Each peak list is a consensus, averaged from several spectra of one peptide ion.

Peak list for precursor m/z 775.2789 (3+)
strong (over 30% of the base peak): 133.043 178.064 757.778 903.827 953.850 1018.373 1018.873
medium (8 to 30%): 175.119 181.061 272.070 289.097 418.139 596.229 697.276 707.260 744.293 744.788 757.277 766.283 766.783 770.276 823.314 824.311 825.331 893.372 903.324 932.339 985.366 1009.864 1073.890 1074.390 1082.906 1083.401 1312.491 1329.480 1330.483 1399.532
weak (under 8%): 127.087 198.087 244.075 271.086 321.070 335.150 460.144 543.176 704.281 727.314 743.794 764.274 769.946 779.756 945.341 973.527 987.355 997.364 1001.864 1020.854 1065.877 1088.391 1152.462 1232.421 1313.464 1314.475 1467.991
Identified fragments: y1 +R = 175.119; y2 +C(cam) = 335.150; y4 +TC(cam) = 596.229; y5 +T = 697.276; y6 +Q = 825.331; y7 +C(cam) = 985.366; y9 +SC(cam) = 1232.421; y10 +P = 1329.480; y12^2 +C(cam)R = 823.314; y13^2 +C(cam) = 903.324; y14^2 +T = 953.850; y15^2 +E = 1018.373; b2 +C(cam)Q = 289.097; b3 +E = 418.139; y14-NH3^2 = 945.341; y15-NH3^2 = 1009.864; y16-NH3^2 = 1073.890; b2-H2O = 271.086; b2-NH3 = 272.070; b8-H2O = 1074.390; a1 = 133.043; int C(cam)C(cam) = 321.070; y13^2 13C = 903.827; y15^2 13C = 1018.873; y10 13C = 1330.483
Likeliest peptide: C(cam)QETC(cam)C(cam)RPSC(cam)C(cam)QTTC(cam)C(cam)R
Reliability: almost certain
Alternative assignments: none found
Molecular formula: C82H138N32O33S7; Calculated monoisotopic mass: 2322.8149 Da; Bonds covered: 12 of 16; Organism: Homo sapiens; Order not fixed by the main ion series: C1-Q2, C6-R7, S9-C10, T14-C15

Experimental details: Derived from Homo sapiens. Ions fragmented via HCD.